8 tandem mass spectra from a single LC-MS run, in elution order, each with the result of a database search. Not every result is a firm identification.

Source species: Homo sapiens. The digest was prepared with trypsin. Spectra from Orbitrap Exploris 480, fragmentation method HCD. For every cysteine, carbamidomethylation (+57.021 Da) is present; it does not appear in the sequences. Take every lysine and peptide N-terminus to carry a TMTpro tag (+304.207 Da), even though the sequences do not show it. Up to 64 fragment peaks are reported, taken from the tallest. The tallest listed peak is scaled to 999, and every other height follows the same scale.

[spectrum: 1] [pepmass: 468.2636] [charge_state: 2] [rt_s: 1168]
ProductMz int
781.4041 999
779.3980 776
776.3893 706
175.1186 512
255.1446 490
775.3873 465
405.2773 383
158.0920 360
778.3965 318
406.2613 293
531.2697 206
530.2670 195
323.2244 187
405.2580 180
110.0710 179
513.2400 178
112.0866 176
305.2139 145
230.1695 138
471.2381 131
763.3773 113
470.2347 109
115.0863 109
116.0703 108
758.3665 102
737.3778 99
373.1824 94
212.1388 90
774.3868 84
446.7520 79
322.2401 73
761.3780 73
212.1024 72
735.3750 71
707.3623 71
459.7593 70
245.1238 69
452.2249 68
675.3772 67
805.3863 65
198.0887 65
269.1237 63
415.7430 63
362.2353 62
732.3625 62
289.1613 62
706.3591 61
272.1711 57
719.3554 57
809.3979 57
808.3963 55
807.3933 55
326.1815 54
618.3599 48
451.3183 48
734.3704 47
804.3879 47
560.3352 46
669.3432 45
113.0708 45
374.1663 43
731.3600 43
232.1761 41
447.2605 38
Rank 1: no confident match

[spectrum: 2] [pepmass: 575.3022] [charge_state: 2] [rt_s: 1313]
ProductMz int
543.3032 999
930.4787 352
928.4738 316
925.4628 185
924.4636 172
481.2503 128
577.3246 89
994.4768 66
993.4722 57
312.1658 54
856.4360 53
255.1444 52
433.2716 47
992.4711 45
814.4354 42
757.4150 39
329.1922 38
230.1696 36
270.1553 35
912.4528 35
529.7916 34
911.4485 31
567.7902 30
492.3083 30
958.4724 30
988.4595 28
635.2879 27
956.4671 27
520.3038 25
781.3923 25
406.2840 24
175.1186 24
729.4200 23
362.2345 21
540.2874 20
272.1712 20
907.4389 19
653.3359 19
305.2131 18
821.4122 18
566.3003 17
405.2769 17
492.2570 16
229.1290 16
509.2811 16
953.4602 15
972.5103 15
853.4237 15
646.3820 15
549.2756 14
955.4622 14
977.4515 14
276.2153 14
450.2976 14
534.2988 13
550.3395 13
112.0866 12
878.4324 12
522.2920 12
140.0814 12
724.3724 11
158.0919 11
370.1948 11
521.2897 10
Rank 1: GSPGSMGPR (0.65)
Ion assignments: R-17 immonium (112.0866), y1-17 (158.0919), y1 (175.1186), y2-17 (255.1444), y2 (272.1712), whole tag (305.2131), y3-17 (312.1658), y3 (329.1922), b1 (362.2345), parent-18(2+) (566.3003), b6 (821.4122), b7 (878.4324)

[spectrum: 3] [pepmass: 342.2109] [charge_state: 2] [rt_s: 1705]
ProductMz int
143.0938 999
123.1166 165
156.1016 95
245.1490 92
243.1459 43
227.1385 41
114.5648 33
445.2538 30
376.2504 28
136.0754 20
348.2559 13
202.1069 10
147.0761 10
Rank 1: no reliable match

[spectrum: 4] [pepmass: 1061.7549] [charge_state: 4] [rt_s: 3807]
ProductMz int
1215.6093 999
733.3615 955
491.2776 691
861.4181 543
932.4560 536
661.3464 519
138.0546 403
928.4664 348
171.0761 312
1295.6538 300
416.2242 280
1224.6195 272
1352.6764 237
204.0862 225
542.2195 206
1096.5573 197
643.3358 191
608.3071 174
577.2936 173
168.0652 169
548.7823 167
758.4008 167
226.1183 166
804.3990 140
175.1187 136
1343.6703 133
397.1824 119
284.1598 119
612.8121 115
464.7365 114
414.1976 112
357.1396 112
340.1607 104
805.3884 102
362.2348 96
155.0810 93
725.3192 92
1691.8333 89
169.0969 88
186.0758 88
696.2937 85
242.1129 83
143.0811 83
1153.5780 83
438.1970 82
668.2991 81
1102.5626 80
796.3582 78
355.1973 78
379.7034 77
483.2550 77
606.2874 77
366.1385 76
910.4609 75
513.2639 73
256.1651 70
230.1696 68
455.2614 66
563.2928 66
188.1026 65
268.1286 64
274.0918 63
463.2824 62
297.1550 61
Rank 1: no confident match

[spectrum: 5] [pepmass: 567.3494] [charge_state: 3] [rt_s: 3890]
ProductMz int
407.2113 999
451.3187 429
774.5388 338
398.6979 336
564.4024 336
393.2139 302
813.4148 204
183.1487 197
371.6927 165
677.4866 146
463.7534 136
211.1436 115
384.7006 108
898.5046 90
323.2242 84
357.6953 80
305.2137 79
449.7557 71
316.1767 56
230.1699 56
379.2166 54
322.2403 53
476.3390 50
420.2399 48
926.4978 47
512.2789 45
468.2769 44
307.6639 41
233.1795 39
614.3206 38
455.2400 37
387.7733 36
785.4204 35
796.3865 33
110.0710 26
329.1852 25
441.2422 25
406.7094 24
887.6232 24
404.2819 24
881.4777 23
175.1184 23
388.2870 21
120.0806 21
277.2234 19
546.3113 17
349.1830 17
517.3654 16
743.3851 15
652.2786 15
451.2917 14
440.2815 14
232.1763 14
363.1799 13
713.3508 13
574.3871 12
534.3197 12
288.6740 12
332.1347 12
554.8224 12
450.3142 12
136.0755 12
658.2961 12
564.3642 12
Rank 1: FM(ox)VDIPIIK (0.65)
Ion assignments: F immonium (120.0806), whole tag (305.2137), y4(2+) (387.7733), y1 (451.3187), y2 (564.4024), y3 (677.4866), y4 (774.5388), a4 (785.4204), b4 (813.4148), y5 (887.6232), a5 (898.5046), b5 (926.4978)

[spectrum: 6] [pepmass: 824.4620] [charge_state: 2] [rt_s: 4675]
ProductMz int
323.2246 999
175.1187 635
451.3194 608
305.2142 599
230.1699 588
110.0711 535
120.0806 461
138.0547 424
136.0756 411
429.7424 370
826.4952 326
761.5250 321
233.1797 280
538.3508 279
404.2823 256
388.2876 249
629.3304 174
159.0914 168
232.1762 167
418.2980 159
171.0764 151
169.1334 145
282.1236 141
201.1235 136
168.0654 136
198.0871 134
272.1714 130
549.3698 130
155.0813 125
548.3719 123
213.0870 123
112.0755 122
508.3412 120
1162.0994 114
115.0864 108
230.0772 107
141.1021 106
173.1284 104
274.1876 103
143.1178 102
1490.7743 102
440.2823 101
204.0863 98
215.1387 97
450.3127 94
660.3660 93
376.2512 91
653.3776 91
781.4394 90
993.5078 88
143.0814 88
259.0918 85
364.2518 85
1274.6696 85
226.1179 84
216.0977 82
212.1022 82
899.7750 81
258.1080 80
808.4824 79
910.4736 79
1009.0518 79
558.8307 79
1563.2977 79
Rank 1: no confident match

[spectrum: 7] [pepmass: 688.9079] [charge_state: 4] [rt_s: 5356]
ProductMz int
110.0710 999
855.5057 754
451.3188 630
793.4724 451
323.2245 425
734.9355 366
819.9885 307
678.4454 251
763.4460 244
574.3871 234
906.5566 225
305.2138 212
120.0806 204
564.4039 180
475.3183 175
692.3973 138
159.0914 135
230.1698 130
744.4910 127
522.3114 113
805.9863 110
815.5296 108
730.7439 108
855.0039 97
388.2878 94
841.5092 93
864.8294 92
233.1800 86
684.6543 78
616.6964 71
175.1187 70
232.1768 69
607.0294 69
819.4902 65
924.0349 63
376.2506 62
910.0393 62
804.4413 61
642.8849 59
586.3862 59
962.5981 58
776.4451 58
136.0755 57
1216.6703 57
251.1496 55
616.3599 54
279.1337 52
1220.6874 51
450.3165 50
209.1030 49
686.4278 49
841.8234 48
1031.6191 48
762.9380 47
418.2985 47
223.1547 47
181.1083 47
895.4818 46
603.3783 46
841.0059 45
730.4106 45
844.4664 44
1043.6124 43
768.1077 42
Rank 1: VSKAVEVM(ox)IQHVENLK (0.55)
Ion assignments: H immonium (110.0710), whole tag (305.2138), y1 (451.3188), y6(2+) (522.3114), y2 (564.4039), b11(3+) (616.3599), b11(3+) M+1 (616.6964), y8(2+) (642.8849), y3 (678.4454), parent-17(4+) (684.6543), b13(3+) (692.3973), b14(3+) (730.4106), b14(3+) M+1 (730.7439), b8(2+) (734.9355), b15(3+) (768.1077), b10(2+) (855.5057), y5 (906.5566), b11(2+) (924.0349), y6 (1043.6124)

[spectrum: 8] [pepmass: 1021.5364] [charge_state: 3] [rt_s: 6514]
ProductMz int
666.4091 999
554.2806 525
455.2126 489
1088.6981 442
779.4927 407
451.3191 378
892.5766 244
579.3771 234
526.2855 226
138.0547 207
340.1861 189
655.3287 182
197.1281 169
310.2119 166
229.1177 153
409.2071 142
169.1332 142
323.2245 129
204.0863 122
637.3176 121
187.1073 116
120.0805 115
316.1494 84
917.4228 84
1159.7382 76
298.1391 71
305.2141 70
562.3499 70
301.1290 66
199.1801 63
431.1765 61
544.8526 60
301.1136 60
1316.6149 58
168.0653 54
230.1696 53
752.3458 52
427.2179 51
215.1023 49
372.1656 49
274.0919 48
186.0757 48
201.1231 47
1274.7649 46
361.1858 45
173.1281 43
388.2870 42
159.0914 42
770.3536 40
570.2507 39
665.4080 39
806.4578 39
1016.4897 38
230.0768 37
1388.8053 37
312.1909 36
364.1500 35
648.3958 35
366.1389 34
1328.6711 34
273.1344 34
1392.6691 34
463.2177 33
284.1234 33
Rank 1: unidentified